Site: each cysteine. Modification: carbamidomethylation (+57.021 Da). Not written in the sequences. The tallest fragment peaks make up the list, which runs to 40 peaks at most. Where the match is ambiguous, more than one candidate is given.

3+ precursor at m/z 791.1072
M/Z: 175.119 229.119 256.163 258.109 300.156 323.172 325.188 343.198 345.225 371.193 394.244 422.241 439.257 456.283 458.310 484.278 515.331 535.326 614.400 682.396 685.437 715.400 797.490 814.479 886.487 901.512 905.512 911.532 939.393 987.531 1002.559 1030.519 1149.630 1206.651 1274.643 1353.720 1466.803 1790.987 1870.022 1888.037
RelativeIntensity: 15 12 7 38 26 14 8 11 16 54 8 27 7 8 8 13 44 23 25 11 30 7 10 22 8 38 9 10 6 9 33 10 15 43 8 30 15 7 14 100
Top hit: IDAALPPGAVLFGFTSEAVGIAVR
Probability: 99%
Other possibilities: n/a
Modified residues: none | Formula: C110H175N27O31 | Error: +2.1 ppm | Bond coverage: 18 of 23 | Protein match: Octanoyltransferase LipM (lipM, A0ABY3YV98) | Observed mass: 2370.300 Da
Fragment matches:
y(1): 175.12
b(2): 229.12
internal-DAA: 258.11
b(3): 300.16
internal-PPGA: 323.17
internal-PGAV: 325.19
a(4): 343.20
y(3): 345.23
b(4): 371.19
internal-PPGAV: 422.24
a(5): 456.28
y(4): 458.31
b(5): 484.28
y(5): 515.33
internal-PPGAVL: 535.33
y(6): 614.40
y(7): 685.44
y(8): 814.48
y(9): 901.51
b(10): 905.51
y(10): 1002.56
y(11): 1149.63
y(12): 1206.65
y(13): 1353.72
y(14): 1466.80
y(18): 1790.99
y(19)-H2O: 1870.02
y(19): 1888.04

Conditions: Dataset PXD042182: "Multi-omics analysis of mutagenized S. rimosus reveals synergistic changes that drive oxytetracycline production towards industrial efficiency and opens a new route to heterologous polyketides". The sample was sourced from Streptomyces rimosus subsp. rimosus. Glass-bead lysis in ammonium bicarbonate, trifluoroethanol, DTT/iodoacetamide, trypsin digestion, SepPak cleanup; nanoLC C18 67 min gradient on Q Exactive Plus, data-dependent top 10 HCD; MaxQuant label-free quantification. The sample: material: cells. The sample was digested using trypsin. These are deconvoluted peaks, so an ion of higher charge, the precursor included, can appear at its 1+ m/z.